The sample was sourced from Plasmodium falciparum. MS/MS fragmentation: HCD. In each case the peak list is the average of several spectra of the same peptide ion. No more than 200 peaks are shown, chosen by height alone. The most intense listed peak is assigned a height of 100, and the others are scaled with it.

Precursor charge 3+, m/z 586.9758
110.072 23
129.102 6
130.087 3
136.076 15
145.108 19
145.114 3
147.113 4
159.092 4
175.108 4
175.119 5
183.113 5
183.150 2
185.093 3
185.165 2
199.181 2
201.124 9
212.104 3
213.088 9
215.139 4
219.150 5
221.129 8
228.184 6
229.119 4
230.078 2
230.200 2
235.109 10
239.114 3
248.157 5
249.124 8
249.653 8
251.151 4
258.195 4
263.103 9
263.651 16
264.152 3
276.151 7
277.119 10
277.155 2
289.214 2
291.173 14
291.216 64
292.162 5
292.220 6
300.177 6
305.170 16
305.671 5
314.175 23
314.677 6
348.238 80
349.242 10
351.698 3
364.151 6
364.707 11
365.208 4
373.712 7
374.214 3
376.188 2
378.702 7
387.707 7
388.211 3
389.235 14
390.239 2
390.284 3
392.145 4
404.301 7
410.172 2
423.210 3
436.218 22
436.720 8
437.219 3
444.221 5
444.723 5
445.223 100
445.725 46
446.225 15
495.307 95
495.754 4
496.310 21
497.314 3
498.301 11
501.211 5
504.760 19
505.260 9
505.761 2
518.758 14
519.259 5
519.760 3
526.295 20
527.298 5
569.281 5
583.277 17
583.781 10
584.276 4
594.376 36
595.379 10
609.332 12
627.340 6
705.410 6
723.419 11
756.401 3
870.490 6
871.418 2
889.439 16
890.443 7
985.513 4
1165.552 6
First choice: [iTRAQ4plex]-MIHTFDFEVFGK[iTRAQ4plex]
Confidence: 99%
PTMs: an iTRAQ 4-plex tag on the N-terminus and an iTRAQ 4-plex tag on K12; Chemical formula: C78[13C]6H123N17[15N]2O20S; Calculated monoisotopic mass: 1757.9054 Da; Matched intensity: 81%
Assigned peaks: 110.072 -> immonium H, 145.108 -> intact tag, 201.124 -> internal-EV-CO, 221.129 -> internal-TF-CO, 229.119 -> internal-EV, 235.109 -> internal-FD-CO, 239.114 -> internal-HT, 248.157 -> y3++, 249.124 -> internal-TF, 251.151 -> internal-IH, 263.103 -> internal-FD, 263.651 -> b3++, 264.152 -> b3++ M+1, 276.151 -> b1+, 277.119 -> internal-FE, 277.155 -> b1+ M+1, 291.216 -> y1+, 292.220 -> y1+ M+1, 305.170 -> b4-H2O++, 305.671 -> b4-H2O++ M+1, 314.175 -> b4++, 314.677 -> b4++ M+1, 348.238 -> y2+, 349.242 -> y2+ M+1, 364.151 -> internal-TFD, 376.188 -> internal-FEV, 378.702 -> b5-H2O++, 387.707 -> b5++, 388.211 -> b5++ M+1, 389.235 -> b2+, 390.239 -> b2+ M+1, 392.145 -> internal-DFE, 410.172 -> internal-FDF, 436.218 -> b6-H2O++, 436.720 -> b6-H2O++ M+1, 437.219 -> b6-H2O++ M+2, 445.223 -> b6++, 445.725 -> b6++ M+1, 446.225 -> b6++ M+2, 495.307 -> y3+, 496.310 -> y3+ M+1, 497.314 -> y3+ M+2, 498.301 -> a3+, 501.211 -> internal-HTFD, 518.758 -> b7++, 519.259 -> b7++ M+1, 519.760 -> b7++ M+2, 526.295 -> b3+, 527.298 -> b3+ M+1, 583.277 -> b8++, 583.781 -> b8++ M+1, 584.276 -> b8++ M+2, 594.376 -> y4+, 595.379 -> y4+ M+1, 609.332 -> b4-H2O+, 627.340 -> b4+, 705.410 -> y5-H2O+, 723.419 -> y5+, 756.401 -> b5-H2O+, 870.490 -> y6+, 889.439 -> b6+, 890.443 -> b6+ M+1, 985.513 -> y7+, 1165.552 -> b8+